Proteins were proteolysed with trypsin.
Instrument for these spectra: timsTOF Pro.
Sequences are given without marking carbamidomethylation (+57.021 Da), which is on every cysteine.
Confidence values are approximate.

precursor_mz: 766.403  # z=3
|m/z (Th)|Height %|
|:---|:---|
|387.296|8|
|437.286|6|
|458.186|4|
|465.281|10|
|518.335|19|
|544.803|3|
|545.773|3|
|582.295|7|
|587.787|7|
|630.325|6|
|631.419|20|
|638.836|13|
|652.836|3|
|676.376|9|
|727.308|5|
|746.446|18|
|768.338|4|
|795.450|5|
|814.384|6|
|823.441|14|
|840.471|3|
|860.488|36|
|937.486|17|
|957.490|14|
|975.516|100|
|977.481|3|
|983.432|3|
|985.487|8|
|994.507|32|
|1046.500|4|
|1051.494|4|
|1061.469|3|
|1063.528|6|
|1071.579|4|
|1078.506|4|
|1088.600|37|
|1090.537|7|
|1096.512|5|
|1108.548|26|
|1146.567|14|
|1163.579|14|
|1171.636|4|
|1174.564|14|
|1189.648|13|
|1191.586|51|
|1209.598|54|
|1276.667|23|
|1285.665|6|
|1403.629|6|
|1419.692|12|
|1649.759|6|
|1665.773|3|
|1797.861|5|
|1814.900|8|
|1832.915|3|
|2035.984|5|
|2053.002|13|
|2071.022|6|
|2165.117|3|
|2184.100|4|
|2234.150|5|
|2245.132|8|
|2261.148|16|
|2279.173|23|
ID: HHMLETLIITSSKSFNPWR (60%)
Neutral mass: 2296.187 Da
Explained peaks: y9+ at 1108.548 | y10+ at 1209.598 | b8+ at 975.516 | b9+ at 1088.600 | b9++ at 544.803 | b10+ at 1189.648 | b11+ at 1276.667 | b11++ at 638.836 | y9-H2O+ at 1090.537 | y9-H2O++ at 545.773 | y10-H2O+ at 1191.586 | y11-H2O++ at 652.836 | y18-H2O++ at 1071.579 | b8-H2O+ at 957.490 | b10-H2O+ at 1171.636